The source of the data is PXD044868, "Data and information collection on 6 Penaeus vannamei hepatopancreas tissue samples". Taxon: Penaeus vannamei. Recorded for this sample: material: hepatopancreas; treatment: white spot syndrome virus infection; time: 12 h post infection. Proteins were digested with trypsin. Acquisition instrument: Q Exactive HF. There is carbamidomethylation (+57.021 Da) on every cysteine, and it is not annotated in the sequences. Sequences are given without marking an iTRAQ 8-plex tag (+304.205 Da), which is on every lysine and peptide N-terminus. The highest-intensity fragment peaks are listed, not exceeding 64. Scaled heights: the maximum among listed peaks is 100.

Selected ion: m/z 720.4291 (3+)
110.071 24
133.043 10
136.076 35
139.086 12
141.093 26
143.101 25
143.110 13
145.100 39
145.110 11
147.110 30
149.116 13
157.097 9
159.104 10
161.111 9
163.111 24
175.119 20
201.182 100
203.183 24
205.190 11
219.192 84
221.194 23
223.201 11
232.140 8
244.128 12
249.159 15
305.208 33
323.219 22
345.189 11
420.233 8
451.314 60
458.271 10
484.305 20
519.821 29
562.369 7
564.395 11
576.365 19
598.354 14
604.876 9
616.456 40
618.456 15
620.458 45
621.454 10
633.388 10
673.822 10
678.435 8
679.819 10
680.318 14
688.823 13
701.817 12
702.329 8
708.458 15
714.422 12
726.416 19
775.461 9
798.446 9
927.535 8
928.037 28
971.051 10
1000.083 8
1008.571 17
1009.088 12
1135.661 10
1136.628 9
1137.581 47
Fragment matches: 451.31 y1 +K, 564.40 y2 +L, 708.46 y4 +SG, 1008.57 y8, 484.31 b3 2+ +TKE, 519.82 b4 2+ +A, 576.37 b5 2+ +L, 604.88 b6 2+ +G, 633.39 b7 2+ +G, 726.42 b9 2+ +AD, 798.45 b11 2+ +SG, 714.42 parent-H2O 3+
Best candidate: TKEALGGADSGLK
Estimated confidence: 99%
PTMs: only the fixed ones
Matched intensity: 18%
Bond coverage: 8 of 12
Measured neutral mass: 2158.265 Da
Residues whose order the peaks leave open: T1-E3, A8-D9, S10-G11